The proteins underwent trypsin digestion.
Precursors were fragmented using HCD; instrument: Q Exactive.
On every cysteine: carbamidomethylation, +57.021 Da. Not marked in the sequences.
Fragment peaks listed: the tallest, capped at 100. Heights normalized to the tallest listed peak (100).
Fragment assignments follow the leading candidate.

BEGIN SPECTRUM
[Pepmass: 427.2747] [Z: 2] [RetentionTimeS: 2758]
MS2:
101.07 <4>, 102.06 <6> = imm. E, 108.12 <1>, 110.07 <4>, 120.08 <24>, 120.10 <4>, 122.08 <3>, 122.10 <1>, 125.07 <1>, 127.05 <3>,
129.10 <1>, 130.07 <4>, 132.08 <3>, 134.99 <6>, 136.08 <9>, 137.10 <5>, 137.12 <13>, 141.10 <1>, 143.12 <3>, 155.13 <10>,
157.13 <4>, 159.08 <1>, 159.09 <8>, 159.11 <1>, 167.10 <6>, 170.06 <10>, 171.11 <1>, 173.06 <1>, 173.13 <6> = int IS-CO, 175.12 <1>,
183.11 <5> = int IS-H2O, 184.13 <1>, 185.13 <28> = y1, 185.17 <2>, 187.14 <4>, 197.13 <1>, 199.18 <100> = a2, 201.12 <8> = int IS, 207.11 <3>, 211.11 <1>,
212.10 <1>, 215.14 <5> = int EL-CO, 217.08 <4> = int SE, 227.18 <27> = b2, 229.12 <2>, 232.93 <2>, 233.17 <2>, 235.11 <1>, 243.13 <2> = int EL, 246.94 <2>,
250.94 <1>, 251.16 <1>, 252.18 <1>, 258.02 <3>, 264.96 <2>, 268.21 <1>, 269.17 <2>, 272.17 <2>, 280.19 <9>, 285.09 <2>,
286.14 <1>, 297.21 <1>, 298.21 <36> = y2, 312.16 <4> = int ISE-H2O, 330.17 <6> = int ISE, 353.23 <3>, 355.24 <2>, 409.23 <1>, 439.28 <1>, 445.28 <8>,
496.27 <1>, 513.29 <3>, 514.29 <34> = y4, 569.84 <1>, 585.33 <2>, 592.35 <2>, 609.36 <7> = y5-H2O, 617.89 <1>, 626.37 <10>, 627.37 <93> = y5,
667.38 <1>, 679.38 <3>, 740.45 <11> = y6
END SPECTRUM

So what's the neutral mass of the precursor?
852.535 Da, which is the difference m/z − 1.00728 multiplied by 2.

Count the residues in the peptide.
The peptide is 7 residues long.

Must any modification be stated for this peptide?
Yes, this peptide carries a heavy SILAC label on R7.

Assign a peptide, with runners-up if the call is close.
#1 LIISELR[+10.0083], probability 0.98

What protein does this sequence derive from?
Inositol monophosphatase 2 (IMPA2, O14732, Homo sapiens), residues 64 to 70; it is shared, with other genes numbering 1.